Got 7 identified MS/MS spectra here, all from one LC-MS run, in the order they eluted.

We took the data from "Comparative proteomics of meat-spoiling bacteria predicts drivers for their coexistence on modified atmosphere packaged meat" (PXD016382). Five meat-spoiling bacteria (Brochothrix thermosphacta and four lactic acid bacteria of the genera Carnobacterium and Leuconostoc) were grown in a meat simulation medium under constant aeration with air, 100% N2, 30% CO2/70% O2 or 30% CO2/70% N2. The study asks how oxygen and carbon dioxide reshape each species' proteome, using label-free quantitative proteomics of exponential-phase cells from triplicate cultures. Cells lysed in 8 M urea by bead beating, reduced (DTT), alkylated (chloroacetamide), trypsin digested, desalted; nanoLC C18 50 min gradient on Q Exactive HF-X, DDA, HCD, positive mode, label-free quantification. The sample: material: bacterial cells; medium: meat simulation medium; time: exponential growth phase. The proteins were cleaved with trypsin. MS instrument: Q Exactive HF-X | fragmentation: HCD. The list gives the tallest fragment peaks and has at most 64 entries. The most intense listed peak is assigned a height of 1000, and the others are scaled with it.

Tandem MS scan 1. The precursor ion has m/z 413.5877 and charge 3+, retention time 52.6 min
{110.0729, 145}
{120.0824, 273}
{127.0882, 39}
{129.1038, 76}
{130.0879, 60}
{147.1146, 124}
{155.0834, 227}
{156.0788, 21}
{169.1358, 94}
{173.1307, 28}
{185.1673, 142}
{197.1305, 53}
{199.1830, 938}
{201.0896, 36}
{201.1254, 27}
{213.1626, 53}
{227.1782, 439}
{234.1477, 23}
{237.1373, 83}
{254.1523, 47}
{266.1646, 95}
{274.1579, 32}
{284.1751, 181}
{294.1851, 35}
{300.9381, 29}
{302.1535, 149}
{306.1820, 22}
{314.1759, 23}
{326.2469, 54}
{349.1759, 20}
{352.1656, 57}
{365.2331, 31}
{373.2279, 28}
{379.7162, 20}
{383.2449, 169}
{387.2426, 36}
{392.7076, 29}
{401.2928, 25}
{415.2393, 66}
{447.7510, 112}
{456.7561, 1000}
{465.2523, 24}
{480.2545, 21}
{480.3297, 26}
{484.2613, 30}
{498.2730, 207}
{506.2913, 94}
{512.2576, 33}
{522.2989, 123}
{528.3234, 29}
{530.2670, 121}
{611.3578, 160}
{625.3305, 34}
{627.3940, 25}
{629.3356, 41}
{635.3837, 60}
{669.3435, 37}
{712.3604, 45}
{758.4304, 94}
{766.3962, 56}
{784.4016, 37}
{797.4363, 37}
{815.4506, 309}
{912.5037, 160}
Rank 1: LIVPGFIDVHK picked at isotope +1
Posterior probability: 0.99
Monoisotopic mass: 1236.7230 Da
Bond coverage: 9 of 10
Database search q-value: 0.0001
Fragment annotation:
{110.0729, 145} = imm H
{120.0824, 273} = imm F
{127.0882, 39} = int PG-CO
{129.1038, 76} = y1-H2O
{130.0879, 60} = y1-NH3
{147.1146, 124} = y1
{155.0834, 227} = int PG
{156.0788, 21} = ?
{169.1358, 94} = int VP-CO
{173.1307, 28} = ?
{185.1673, 142} = int IV-CO
{197.1305, 53} = int VP
{199.1830, 938} = a2
{201.0896, 36} = ?
{201.1254, 27} = ?
{213.1626, 53} = int IV
{227.1782, 439} = b2
{234.1477, 23} = ?
{237.1373, 83} = int VH
{254.1523, 47} = int VPG
{266.1646, 95} = y2-H2O
{274.1579, 32} = ?
{284.1751, 181} = y2
{294.1851, 35} = ?
{300.9381, 29} = ?
{302.1535, 149} = int PGF
{306.1820, 22} = y5^2+
{314.1759, 23} = ?
{326.2469, 54} = b3
{349.1759, 20} = ?
{352.1656, 57} = int DVH
{365.2331, 31} = y3-H2O
{373.2279, 28} = ?
{379.7162, 20} = y6^2+
{383.2449, 169} = y3
{387.2426, 36} = ?
{392.7076, 29} = ?
{401.2928, 25} = ?
{415.2393, 66} = int PGFI
{447.7510, 112} = y8-H2O^2+
{456.7561, 1000} = y8^2+
{465.2523, 24} = int IDVH
{480.2545, 21} = ?
{480.3297, 26} = ?
{484.2613, 30} = ?
{498.2730, 207} = y4
{506.2913, 94} = y9^2+
{512.2576, 33} = ?
{522.2989, 123} = ?
{528.3234, 29} = ?
{530.2670, 121} = int PGFID
{611.3578, 160} = y5
{625.3305, 34} = ?
{627.3940, 25} = b6
{629.3356, 41} = int PGFIDV
{635.3837, 60} = ?
{669.3435, 37} = ?
{712.3604, 45} = ?
{758.4304, 94} = y6
{766.3962, 56} = ?
{784.4016, 37} = ?
{797.4363, 37} = y7-H2O
{815.4506, 309} = y7
{912.5037, 160} = y8

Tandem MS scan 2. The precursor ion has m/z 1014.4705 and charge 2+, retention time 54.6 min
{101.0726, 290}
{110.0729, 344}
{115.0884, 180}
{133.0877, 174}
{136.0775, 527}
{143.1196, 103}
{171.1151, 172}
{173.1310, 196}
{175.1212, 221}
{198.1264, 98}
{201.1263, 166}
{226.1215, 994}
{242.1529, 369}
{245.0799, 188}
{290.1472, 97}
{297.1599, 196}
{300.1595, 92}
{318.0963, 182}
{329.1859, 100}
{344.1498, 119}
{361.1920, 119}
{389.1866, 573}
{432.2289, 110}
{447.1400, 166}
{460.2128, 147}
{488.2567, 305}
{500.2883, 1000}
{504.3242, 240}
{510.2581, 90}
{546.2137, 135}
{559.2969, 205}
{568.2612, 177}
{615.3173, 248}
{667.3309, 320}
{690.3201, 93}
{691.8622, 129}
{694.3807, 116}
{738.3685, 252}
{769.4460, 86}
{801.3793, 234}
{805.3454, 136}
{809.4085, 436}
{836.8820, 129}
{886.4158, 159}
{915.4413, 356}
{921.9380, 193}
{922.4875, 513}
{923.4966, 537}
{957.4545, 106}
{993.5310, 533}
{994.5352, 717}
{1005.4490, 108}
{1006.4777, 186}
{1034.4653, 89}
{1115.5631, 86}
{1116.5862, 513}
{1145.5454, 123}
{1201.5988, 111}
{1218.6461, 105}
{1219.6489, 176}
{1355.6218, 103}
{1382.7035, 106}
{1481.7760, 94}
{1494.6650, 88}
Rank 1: GLAYESNM[Oxidation]MVNWDPIDR picked at isotope +1
Posterior probability: 0.90
Monoisotopic mass: 2025.8924 Da
Bond coverage: 8 of 16
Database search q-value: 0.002
Fragment annotation:
{101.0726, 290} = ?
{110.0729, 344} = ?
{115.0884, 180} = ?
{133.0877, 174} = ?
{136.0775, 527} = imm Y
{143.1196, 103} = a2
{171.1151, 172} = b2
{173.1310, 196} = ?
{175.1212, 221} = y1
{198.1264, 98} = ?
{201.1263, 166} = ?
{226.1215, 994} = ?
{242.1529, 369} = b3
{245.0799, 188} = ?
{290.1472, 97} = y2
{297.1599, 196} = ?
{300.1595, 92} = ?
{318.0963, 182} = ?
{329.1859, 100} = ?
{344.1498, 119} = ?
{361.1920, 119} = ?
{389.1866, 573} = ?
{432.2289, 110} = ?
{447.1400, 166} = ?
{460.2128, 147} = ?
{488.2567, 305} = ?
{500.2883, 1000} = y4
{504.3242, 240} = ?
{510.2581, 90} = ?
{546.2137, 135} = ?
{559.2969, 205} = ?
{568.2612, 177} = ?
{615.3173, 248} = y5
{667.3309, 320} = ?
{690.3201, 93} = ?
{691.8622, 129} = ?
{694.3807, 116} = ?
{738.3685, 252} = ?
{769.4460, 86} = ?
{801.3793, 234} = ?
{805.3454, 136} = ?
{809.4085, 436} = ?
{836.8820, 129} = ?
{886.4158, 159} = ?
{915.4413, 356} = y7
{921.9380, 193} = ?
{922.4875, 513} = ?
{923.4966, 537} = ?
{957.4545, 106} = ?
{993.5310, 533} = ?
{994.5352, 717} = ?
{1005.4490, 108} = precursor-NH3^2+
{1006.4777, 186} = ?
{1034.4653, 89} = ?
{1115.5631, 86} = ?
{1116.5862, 513} = ?
{1145.5454, 123} = y9
{1201.5988, 111} = ?
{1218.6461, 105} = ?
{1219.6489, 176} = ?
{1355.6218, 103} = ?
{1382.7035, 106} = ?
{1481.7760, 94} = ?
{1494.6650, 88} = ?

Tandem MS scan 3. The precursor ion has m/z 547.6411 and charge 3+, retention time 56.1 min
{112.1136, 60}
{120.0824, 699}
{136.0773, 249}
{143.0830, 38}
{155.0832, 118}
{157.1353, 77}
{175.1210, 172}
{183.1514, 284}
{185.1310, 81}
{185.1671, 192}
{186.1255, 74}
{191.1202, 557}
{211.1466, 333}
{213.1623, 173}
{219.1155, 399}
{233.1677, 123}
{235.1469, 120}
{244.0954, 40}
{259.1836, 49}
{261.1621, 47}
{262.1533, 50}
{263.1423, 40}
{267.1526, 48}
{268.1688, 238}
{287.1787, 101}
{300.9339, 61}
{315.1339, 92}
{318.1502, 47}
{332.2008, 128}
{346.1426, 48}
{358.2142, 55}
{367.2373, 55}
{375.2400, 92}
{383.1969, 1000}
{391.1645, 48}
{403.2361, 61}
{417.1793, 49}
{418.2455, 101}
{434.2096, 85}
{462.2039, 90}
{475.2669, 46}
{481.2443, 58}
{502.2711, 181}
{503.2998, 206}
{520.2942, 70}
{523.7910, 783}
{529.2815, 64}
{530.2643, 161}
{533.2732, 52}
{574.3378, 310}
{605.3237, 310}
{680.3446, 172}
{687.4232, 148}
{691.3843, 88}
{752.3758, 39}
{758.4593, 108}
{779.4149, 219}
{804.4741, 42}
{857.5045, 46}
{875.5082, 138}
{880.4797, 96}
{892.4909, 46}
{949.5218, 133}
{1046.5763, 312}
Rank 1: AFIVYPGIVFDKDR picked at isotope +1
Posterior probability: 0.99
Monoisotopic mass: 1638.8770 Da
Bond coverage: 11 of 13
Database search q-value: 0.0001
Fragment annotation:
{112.1136, 60} = ?
{120.0824, 699} = imm F
{136.0773, 249} = imm Y
{143.0830, 38} = ?
{155.0832, 118} = int PG
{157.1353, 77} = ?
{175.1210, 172} = y1
{183.1514, 284} = ?
{185.1310, 81} = ?
{185.1671, 192} = int IV-CO
{186.1255, 74} = ?
{191.1202, 557} = a2
{211.1466, 333} = ?
{213.1623, 173} = int IV
{219.1155, 399} = b2
{233.1677, 123} = int FI-CO
{235.1469, 120} = int VY-CO
{244.0954, 40} = ?
{259.1836, 49} = ?
{261.1621, 47} = int FI
{262.1533, 50} = ?
{263.1423, 40} = int VY
{267.1526, 48} = ?
{268.1688, 238} = int PGI
{287.1787, 101} = ?
{300.9339, 61} = ?
{315.1339, 92} = ?
{318.1502, 47} = int YPG
{332.2008, 128} = b3
{346.1426, 48} = ?
{358.2142, 55} = ?
{367.2373, 55} = int PGIV
{375.2400, 92} = ?
{383.1969, 1000} = ?
{391.1645, 48} = ?
{403.2361, 61} = ?
{417.1793, 49} = ?
{418.2455, 101} = y3
{434.2096, 85} = ?
{462.2039, 90} = ?
{475.2669, 46} = y8^2+
{481.2443, 58} = ?
{502.2711, 181} = ?
{503.2998, 206} = ?
{520.2942, 70} = ?
{523.7910, 783} = y9^2+
{529.2815, 64} = ?
{530.2643, 161} = ?
{533.2732, 52} = y4
{574.3378, 310} = ?
{605.3237, 310} = y10^2+
{680.3446, 172} = y5
{687.4232, 148} = ?
{691.3843, 88} = b6
{752.3758, 39} = ?
{758.4593, 108} = ?
{779.4149, 219} = y6
{804.4741, 42} = ?
{857.5045, 46} = ?
{875.5082, 138} = ?
{880.4797, 96} = ?
{892.4909, 46} = y7
{949.5218, 133} = y8
{1046.5763, 312} = y9

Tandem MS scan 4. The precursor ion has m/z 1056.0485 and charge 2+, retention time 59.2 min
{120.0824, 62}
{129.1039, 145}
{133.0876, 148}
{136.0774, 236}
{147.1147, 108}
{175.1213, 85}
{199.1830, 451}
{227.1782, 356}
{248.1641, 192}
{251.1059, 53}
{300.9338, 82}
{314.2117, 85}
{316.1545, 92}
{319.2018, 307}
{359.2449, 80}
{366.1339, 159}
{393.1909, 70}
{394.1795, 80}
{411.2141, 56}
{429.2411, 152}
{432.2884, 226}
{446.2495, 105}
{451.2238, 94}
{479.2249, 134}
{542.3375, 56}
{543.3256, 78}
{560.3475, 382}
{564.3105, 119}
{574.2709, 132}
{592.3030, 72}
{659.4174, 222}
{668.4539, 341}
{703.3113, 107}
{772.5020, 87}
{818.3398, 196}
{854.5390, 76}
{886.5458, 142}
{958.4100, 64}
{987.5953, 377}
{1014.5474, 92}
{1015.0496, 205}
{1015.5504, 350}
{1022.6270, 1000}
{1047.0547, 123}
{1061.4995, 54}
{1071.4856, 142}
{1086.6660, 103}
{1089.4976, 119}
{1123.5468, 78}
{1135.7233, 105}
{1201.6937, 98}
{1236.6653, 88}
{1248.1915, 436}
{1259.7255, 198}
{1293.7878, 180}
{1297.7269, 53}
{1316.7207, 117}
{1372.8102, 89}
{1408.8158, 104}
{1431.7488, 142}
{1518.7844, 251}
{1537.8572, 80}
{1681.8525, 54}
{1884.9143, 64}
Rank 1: ILSDYSDDDVTNLVQLATK picked at isotope +1
Posterior probability: 0.99
Monoisotopic mass: 2109.0477 Da
Bond coverage: 17 of 18
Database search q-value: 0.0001
Fragment annotation:
{120.0824, 62} = ?
{129.1039, 145} = y1-H2O
{133.0876, 148} = ?
{136.0774, 236} = imm Y
{147.1147, 108} = y1
{175.1213, 85} = ?
{199.1830, 451} = a2
{227.1782, 356} = b2
{248.1641, 192} = y2
{251.1059, 53} = int YS
{300.9338, 82} = ?
{314.2117, 85} = b3
{316.1545, 92} = int LSD
{319.2018, 307} = y3
{359.2449, 80} = ?
{366.1339, 159} = int SDY
{393.1909, 70} = ?
{394.1795, 80} = ?
{411.2141, 56} = ?
{429.2411, 152} = b4
{432.2884, 226} = y4
{446.2495, 105} = ?
{451.2238, 94} = ?
{479.2249, 134} = ?
{542.3375, 56} = y5-H2O
{543.3256, 78} = y5-NH3
{560.3475, 382} = y5
{564.3105, 119} = a5
{574.2709, 132} = ?
{592.3030, 72} = b5
{659.4174, 222} = y6
{668.4539, 341} = ?
{703.3113, 107} = ?
{772.5020, 87} = y7
{818.3398, 196} = ?
{854.5390, 76} = ?
{886.5458, 142} = y8
{958.4100, 64} = ?
{987.5953, 377} = y9
{1014.5474, 92} = ?
{1015.0496, 205} = ?
{1015.5504, 350} = ?
{1022.6270, 1000} = ?
{1047.0547, 123} = ?
{1061.4995, 54} = ?
{1071.4856, 142} = ?
{1086.6660, 103} = y10
{1089.4976, 119} = ?
{1123.5468, 78} = ?
{1135.7233, 105} = ?
{1201.6937, 98} = y11
{1236.6653, 88} = ?
{1248.1915, 436} = ?
{1259.7255, 198} = ?
{1293.7878, 180} = ?
{1297.7269, 53} = ?
{1316.7207, 117} = y12
{1372.8102, 89} = ?
{1408.8158, 104} = ?
{1431.7488, 142} = y13
{1518.7844, 251} = y14
{1537.8572, 80} = ?
{1681.8525, 54} = y15
{1884.9143, 64} = ?

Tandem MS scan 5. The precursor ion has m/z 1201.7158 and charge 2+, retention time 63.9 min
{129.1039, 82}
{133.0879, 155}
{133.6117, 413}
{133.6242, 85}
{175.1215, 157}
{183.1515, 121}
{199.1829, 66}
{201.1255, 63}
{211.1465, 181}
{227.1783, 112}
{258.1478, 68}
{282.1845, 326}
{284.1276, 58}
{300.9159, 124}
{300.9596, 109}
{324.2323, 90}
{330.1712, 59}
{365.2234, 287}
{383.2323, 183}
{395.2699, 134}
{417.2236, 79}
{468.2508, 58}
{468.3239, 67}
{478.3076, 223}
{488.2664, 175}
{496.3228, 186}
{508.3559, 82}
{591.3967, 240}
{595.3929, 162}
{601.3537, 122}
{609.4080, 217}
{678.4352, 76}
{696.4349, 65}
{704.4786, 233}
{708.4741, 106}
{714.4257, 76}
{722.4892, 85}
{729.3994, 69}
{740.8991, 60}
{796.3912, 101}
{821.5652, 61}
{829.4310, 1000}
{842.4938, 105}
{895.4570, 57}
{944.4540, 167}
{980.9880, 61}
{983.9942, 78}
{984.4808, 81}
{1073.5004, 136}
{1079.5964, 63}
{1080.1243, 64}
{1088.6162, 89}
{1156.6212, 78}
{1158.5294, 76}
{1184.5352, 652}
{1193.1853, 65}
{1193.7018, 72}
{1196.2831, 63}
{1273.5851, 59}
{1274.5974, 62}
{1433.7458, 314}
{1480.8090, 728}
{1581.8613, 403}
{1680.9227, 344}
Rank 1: LLPLATIVTPNLNEAQILANQR
Posterior probability: 0.90
Monoisotopic mass: 2401.3693 Da
Bond coverage: 14 of 21
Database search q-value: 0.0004
Fragment annotation:
{129.1039, 82} = ?
{133.0879, 155} = ?
{133.6117, 413} = ?
{133.6242, 85} = ?
{175.1215, 157} = y1
{183.1515, 121} = ?
{199.1829, 66} = a2
{201.1255, 63} = ?
{211.1465, 181} = ?
{227.1783, 112} = b2
{258.1478, 68} = ?
{282.1845, 326} = int PLA
{284.1276, 58} = ?
{300.9159, 124} = ?
{300.9596, 109} = ?
{324.2323, 90} = b3
{330.1712, 59} = ?
{365.2234, 287} = ?
{383.2323, 183} = int PLAT
{395.2699, 134} = int LPLA
{417.2236, 79} = y3
{468.2508, 58} = ?
{468.3239, 67} = ?
{478.3076, 223} = ?
{488.2664, 175} = y4
{496.3228, 186} = int PLATI
{508.3559, 82} = b5
{591.3967, 240} = b6-H2O
{595.3929, 162} = int PLATIV
{601.3537, 122} = y5
{609.4080, 217} = b6
{678.4352, 76} = ?
{696.4349, 65} = ?
{704.4786, 233} = b7-H2O
{708.4741, 106} = ?
{714.4257, 76} = y6
{722.4892, 85} = b7
{729.3994, 69} = ?
{740.8991, 60} = y13^2+
{796.3912, 101} = ?
{821.5652, 61} = b8
{829.4310, 1000} = ?
{842.4938, 105} = y7
{895.4570, 57} = ?
{944.4540, 167} = ?
{980.9880, 61} = ?
{983.9942, 78} = ?
{984.4808, 81} = ?
{1073.5004, 136} = ?
{1079.5964, 63} = ?
{1080.1243, 64} = y20-NH3^2+
{1088.6162, 89} = y20^2+
{1156.6212, 78} = y10
{1158.5294, 76} = ?
{1184.5352, 652} = ?
{1193.1853, 65} = precursor-NH3^2+
{1193.7018, 72} = ?
{1196.2831, 63} = ?
{1273.5851, 59} = ?
{1274.5974, 62} = ?
{1433.7458, 314} = ?
{1480.8090, 728} = y13
{1581.8613, 403} = y14
{1680.9227, 344} = y15

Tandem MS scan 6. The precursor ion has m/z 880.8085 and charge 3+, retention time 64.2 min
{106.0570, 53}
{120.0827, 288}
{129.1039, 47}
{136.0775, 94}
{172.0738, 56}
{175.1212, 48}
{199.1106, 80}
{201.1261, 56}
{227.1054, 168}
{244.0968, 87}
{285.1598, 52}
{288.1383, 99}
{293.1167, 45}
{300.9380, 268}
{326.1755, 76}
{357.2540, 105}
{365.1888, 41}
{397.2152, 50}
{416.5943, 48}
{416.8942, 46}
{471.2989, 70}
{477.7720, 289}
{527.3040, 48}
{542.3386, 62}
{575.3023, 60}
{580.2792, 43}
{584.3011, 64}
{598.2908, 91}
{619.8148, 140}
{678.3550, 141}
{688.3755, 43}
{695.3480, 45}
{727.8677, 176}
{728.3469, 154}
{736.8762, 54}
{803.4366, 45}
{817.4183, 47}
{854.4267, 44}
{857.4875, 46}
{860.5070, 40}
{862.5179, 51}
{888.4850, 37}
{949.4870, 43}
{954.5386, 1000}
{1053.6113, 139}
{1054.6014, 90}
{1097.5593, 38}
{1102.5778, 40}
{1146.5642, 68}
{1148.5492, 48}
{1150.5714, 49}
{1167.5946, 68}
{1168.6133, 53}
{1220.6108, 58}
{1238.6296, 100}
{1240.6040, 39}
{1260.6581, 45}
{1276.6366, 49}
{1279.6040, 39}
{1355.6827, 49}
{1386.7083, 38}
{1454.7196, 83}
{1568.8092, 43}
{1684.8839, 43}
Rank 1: ENIEQVVHFAAFSIVPESVANPLK picked at isotope +2
Posterior probability: 0.90
Monoisotopic mass: 2637.3803 Da
Bond coverage: 11 of 23
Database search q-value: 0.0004
Fragment annotation:
{106.0570, 53} = ?
{120.0827, 288} = imm F
{129.1039, 47} = y1-H2O
{136.0775, 94} = ?
{172.0738, 56} = ?
{175.1212, 48} = ?
{199.1106, 80} = int PE-CO
{201.1261, 56} = int SI
{227.1054, 168} = int PE
{244.0968, 87} = b2
{285.1598, 52} = int VAN
{288.1383, 99} = ?
{293.1167, 45} = ?
{300.9380, 268} = ?
{326.1755, 76} = int VPE
{357.2540, 105} = y3
{365.1888, 41} = ?
{397.2152, 50} = ?
{416.5943, 48} = ?
{416.8942, 46} = ?
{471.2989, 70} = y4
{477.7720, 289} = y9^2+
{527.3040, 48} = y10^2+
{542.3386, 62} = y5
{575.3023, 60} = b10-H2O^2+
{580.2792, 43} = ?
{584.3011, 64} = b10^2+
{598.2908, 91} = int PESVAN
{619.8148, 140} = b11^2+
{678.3550, 141} = ?
{688.3755, 43} = ?
{695.3480, 45} = b6-H2O
{727.8677, 176} = b13-H2O^2+
{728.3469, 154} = b13-NH3^2+
{736.8762, 54} = b13^2+
{803.4366, 45} = ?
{817.4183, 47} = ?
{854.4267, 44} = ?
{857.4875, 46} = y8
{860.5070, 40} = ?
{862.5179, 51} = ?
{888.4850, 37} = ?
{949.4870, 43} = b8
{954.5386, 1000} = y9
{1053.6113, 139} = y10
{1054.6014, 90} = ?
{1097.5593, 38} = ?
{1102.5778, 40} = ?
{1146.5642, 68} = ?
{1148.5492, 48} = ?
{1150.5714, 49} = b10-NH3
{1167.5946, 68} = b10
{1168.6133, 53} = ?
{1220.6108, 58} = b11-H2O
{1238.6296, 100} = b11
{1240.6040, 39} = ?
{1260.6581, 45} = ?
{1276.6366, 49} = ?
{1279.6040, 39} = ?
{1355.6827, 49} = ?
{1386.7083, 38} = ?
{1454.7196, 83} = b13-H2O
{1568.8092, 43} = b14-NH3
{1684.8839, 43} = b15

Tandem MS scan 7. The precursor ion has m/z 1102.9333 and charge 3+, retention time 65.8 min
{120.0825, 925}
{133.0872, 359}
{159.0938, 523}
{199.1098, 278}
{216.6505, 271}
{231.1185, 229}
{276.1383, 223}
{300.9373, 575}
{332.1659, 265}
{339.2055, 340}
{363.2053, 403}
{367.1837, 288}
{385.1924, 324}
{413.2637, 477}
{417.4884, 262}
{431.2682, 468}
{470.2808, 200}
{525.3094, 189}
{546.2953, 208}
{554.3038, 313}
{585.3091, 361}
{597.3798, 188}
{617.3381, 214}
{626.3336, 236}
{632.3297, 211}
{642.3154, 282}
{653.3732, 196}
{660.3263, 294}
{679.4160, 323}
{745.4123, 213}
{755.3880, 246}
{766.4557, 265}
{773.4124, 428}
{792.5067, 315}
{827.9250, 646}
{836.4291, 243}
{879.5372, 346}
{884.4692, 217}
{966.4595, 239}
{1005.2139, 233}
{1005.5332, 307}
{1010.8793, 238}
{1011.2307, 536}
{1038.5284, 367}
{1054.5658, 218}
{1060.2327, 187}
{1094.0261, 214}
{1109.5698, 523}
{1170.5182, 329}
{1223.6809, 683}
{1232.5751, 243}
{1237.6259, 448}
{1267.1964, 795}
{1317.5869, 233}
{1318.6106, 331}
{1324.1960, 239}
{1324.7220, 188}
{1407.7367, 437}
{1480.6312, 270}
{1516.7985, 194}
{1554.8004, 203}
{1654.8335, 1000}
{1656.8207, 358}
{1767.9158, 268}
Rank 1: GAFPTWLSPLQVQIIPVNLGAHGEYADGVQK picked at isotope +1
Posterior probability: 0.90
Monoisotopic mass: 3304.7244 Da
Bond coverage: 11 of 30
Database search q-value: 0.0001
Fragment annotation:
{120.0825, 925} = imm F
{133.0872, 359} = ?
{159.0938, 523} = imm W
{199.1098, 278} = ?
{216.6505, 271} = ?
{231.1185, 229} = ?
{276.1383, 223} = b3
{300.9373, 575} = ?
{332.1659, 265} = ?
{339.2055, 340} = int PLQ
{363.2053, 403} = ?
{367.1837, 288} = int PTW-H2O
{385.1924, 324} = int PTW
{413.2637, 477} = ?
{417.4884, 262} = ?
{431.2682, 468} = y4
{470.2808, 200} = ?
{525.3094, 189} = ?
{546.2953, 208} = y5
{554.3038, 313} = ?
{585.3091, 361} = int PTWLS
{597.3798, 188} = ?
{617.3381, 214} = y6
{626.3336, 236} = ?
{632.3297, 211} = a6
{642.3154, 282} = b6-H2O
{653.3732, 196} = ?
{660.3263, 294} = b6
{679.4160, 323} = ?
{745.4123, 213} = a7
{755.3880, 246} = b7-H2O
{766.4557, 265} = ?
{773.4124, 428} = b7
{792.5067, 315} = ?
{827.9250, 646} = y16^2+
{836.4291, 243} = ?
{879.5372, 346} = ?
{884.4692, 217} = y17^2+
{966.4595, 239} = y9
{1005.2139, 233} = ?
{1005.5332, 307} = ?
{1010.8793, 238} = ?
{1011.2307, 536} = ?
{1038.5284, 367} = ?
{1054.5658, 218} = y20^2+
{1060.2327, 187} = ?
{1094.0261, 214} = ?
{1109.5698, 523} = ?
{1170.5182, 329} = ?
{1223.6809, 683} = y23^2+
{1232.5751, 243} = ?
{1237.6259, 448} = ?
{1267.1964, 795} = y24^2+
{1317.5869, 233} = ?
{1318.6106, 331} = ?
{1324.1960, 239} = ?
{1324.7220, 188} = ?
{1407.7367, 437} = b13-H2O
{1480.6312, 270} = ?
{1516.7985, 194} = ?
{1554.8004, 203} = ?
{1654.8335, 1000} = y16
{1656.8207, 358} = ?
{1767.9158, 268} = y17